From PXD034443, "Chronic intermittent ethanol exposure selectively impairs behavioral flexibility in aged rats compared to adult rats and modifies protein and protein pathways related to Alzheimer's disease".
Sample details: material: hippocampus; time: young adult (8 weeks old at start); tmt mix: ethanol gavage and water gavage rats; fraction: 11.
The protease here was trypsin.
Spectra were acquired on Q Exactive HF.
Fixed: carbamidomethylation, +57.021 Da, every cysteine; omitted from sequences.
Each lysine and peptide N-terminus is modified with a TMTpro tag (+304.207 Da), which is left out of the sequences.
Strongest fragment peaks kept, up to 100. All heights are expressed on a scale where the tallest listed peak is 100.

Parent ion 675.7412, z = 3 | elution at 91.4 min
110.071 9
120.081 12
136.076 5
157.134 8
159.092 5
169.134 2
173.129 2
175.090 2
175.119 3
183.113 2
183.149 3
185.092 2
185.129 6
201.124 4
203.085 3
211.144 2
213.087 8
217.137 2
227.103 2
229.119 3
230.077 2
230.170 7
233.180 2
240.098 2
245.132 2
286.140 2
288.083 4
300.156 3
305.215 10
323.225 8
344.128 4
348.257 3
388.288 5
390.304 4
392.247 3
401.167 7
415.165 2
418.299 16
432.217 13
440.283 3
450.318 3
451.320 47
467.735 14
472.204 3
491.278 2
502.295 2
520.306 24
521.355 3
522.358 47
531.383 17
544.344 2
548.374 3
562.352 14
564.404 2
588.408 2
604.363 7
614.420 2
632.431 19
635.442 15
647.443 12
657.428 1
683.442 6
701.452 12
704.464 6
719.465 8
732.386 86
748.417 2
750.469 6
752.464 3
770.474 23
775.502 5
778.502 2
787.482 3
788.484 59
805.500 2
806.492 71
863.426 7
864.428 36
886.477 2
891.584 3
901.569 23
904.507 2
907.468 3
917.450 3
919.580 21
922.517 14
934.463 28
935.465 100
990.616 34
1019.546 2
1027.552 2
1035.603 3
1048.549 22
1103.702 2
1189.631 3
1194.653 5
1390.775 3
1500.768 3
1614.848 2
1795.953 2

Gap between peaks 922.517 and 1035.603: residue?
Measured gap 113.086 versus residue mass 113.084: a match to leucine or isoleucine (L/I).

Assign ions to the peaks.
451.320 (y1 +K); 522.358 (y2 +A); 635.442 (y3 +L); 750.469 (y4 +D); 922.517 (y6 +N(+0.98)G); 1035.603 (y7 +L); 418.299 (b1 +I); 531.383 (b2 +L); 632.431 (b3 +T); 719.465 (b4 +S); 806.492 (b5 +S); 919.580 (b6 +L); 990.616 (b7 +A); 1103.702 (b8 +L); 1390.775 (b11 +N(+0.98)GD); 904.507 (y6-H2O); 614.420 (b3-H2O); 701.452 (b4-H2O); 788.484 (b5-H2O); 901.569 (b6-H2O); 390.304 (a1); 778.502 (a5); 891.584 (a6); 157.134 (internal LA-CO); 173.129 (internal SL-CO); 183.113 (internal SL-H2O); 185.129 (internal LA); 201.124 (internal SL); 229.119 (internal LN(+0.98)); 286.140 (internal LN(+0.98)G); 288.083 (internal N(+0.98)GD); 300.156 (internal ALN(+0.98)); 401.167 (internal LN(+0.98)GD); 305.215 (intact tag)

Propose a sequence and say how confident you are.
1. ILTSSLALN(+0.98)GDLAK | 0.98

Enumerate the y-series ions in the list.
y1, y2, y3, y4, y6 and y7.

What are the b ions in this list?
b1, b2, b3, b4, b5, b6, b7, b8 and b11.

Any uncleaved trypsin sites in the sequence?
The peptide contains none.